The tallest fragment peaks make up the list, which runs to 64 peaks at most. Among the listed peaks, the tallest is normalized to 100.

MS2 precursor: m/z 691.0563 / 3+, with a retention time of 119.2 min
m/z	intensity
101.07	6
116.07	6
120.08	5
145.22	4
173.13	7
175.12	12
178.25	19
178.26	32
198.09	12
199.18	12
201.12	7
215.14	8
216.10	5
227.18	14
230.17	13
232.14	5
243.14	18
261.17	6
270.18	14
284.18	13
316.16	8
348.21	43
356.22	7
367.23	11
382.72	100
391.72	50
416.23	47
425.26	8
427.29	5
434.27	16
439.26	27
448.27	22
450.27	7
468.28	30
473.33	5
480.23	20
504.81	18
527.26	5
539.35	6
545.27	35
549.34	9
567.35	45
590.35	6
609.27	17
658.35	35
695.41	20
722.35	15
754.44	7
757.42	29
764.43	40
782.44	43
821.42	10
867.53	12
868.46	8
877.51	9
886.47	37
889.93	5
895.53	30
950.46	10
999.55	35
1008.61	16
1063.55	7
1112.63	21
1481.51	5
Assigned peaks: y1+ +R (175.12), y4+ +GTM[+15.9949] (480.23), y5+ +E (609.27), y6+ +L (722.35), y7+ +V (821.42), y8+ +E (950.46), y9+ +L (1063.55), b1+ +[+229.1629]-H (367.23), b2+ +T (468.28), b3+ +V (567.35), b3++ (284.18), b4+ +Q (695.41), b4++ (348.21), b5+ +S (782.44), b5++ (391.72), b6+ +I (895.53), b6++ (448.27), b7+ +L (1008.61), b7++ (504.81), y4-CH4SO+ (416.23), y5-CH4SO+ (545.27), y6-CH4SO+ (658.35), y7-CH4SO+ (757.42), y8-CH4SO+ (886.47), y9-CH4SO+ (999.55), y10-CH4SO+ (1112.63), b2-H2O+ (450.27), b3-H2O+ (549.34), b5-H2O+ (764.43), b5-H2O++ (382.72), b6-H2O+ (877.51), b6-H2O++ (439.26), a3+ (539.35), a5+ (754.44), a6+ (867.53), TV-CO internal (173.13), QS-H2O internal (198.09), IL-CO internal (199.18), TV internal (201.12), LE-CO internal (215.14), QS internal (216.10), IL internal (227.18), LE internal (243.14), LLE internal (356.22), SILL internal (427.29), immonium Q (101.07), intact tag (230.17)
ID: [+229.1629]-HTVQSILLEVLEGTM[+15.9949]R (confidence 99%)
Molecular formula: C87[13C]4H156N23[15N]O28S
Error: +6.0 ppm
Share of listed intensity explained: 87%
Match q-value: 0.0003
Protein: Valine--tRNA ligase (valS, B8FVG4)

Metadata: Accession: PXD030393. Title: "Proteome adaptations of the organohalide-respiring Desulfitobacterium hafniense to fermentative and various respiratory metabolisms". This one is from Desulfitobacterium hafniense DCB-2. The sample: strain: DCB-2; material: cells; extract: OFF-Gel peptide fraction; fraction: 05. Digestion: trypsin. Fragmentation: HCD; instrument: Orbitrap Fusion Lumos.